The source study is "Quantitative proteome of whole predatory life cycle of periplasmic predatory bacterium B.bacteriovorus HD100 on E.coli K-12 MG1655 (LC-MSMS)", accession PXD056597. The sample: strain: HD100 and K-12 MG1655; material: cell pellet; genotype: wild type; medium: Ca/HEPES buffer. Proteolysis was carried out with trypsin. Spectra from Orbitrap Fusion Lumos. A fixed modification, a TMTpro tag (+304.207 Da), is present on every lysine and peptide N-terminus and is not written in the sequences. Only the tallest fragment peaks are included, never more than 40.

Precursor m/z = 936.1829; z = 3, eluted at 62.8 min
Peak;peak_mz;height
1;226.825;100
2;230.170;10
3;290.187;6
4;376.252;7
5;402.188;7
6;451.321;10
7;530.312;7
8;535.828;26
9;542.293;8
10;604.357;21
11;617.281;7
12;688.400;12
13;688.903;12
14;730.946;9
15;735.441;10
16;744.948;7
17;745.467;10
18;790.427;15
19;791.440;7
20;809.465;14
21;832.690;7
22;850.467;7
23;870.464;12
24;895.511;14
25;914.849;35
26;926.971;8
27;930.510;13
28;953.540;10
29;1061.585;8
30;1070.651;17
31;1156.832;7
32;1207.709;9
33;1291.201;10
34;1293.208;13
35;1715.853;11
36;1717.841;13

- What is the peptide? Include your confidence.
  {"AFKDHPAIETAFANSM[Oxidation]K": "99%"}

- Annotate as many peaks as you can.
  - 451.321: y1
- 870.464: y5
- 376.252: b1
- 1070.651: b4
- 535.828: b4++
- 1207.709: b5
- 604.357: b5++
- 688.400: b7++
- 744.948: b8++
- 809.465: b9++
- 895.511: b11++
- 1061.585: b14++
- 953.540: y6-CH4SO
- 914.849: p-CH4SO+++
- 930.510: p-NH3+++
- 688.903: b7++ 13C

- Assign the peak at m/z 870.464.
  m/z 870.464: y5, the last 5 residues (ANSMK), charge 1+.

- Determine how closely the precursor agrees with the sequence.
  With a calculated m/z of 936.1841, the error comes to -1.3 ppm.

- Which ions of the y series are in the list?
  y1 and y5.